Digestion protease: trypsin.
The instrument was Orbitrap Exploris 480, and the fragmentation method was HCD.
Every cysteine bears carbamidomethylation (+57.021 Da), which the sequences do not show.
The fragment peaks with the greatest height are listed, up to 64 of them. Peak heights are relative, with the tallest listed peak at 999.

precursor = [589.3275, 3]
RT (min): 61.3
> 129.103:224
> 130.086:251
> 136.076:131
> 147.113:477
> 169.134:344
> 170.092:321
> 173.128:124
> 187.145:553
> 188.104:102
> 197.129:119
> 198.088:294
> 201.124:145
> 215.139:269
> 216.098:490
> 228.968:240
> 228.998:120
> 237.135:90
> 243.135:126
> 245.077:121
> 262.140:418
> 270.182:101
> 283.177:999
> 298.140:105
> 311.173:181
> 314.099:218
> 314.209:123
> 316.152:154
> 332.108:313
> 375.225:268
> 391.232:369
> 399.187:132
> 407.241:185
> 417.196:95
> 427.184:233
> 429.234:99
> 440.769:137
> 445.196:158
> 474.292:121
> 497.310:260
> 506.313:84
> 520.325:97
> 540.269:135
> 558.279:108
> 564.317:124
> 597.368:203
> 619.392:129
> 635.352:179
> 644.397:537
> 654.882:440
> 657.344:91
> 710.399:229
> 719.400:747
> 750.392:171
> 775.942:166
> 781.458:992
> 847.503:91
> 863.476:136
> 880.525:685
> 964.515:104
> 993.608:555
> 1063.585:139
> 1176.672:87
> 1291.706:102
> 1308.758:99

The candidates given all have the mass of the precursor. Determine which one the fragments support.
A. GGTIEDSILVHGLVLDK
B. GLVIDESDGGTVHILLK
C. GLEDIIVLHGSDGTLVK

A

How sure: 0.99
Assignments: [(147.113, "y1+"), (262.140, "y2+"), (375.225, "y3+"), (474.292, "y4+"), (644.397, "y6+"), (781.458, "y7+"), (391.232, "y7++"), (880.525, "y8+"), (440.769, "y8++"), (993.608, "y9+"), (497.310, "y9++"), (597.368, "y11++"), (1308.758, "y12+"), (654.882, "y12++"), (719.400, "y13++"), (775.942, "y14++"), (216.098, "b3+"), (129.103, "y1-H2O+"), (130.086, "y1-NH3+"), (710.399, "y13-H2O++"), (198.088, "b3-H2O+"), (311.173, "b4-H2O+"), (188.104, "a3+"), (173.128, "int(SI-CO)"), (187.145, "int(TI-CO)"), (197.129, "int(TI-H2O)"), (201.124, "int(SI)"), (215.139, "int(TI)"), (237.135, "int(VH)"), (243.135, "int(IE)"), (245.077, "int(ED)"), (270.182, "int(GLV)"), (298.140, "int(DSI-H2O)"), (314.099, "int(EDS-H2O)"), (314.209, "int(SIL)"), (316.152, "int(DSI)"), (332.108, "int(EDS)"), (407.241, "int(LVHG)"), (429.234, "int(DSIL)"), (445.196, "int(IEDS)")]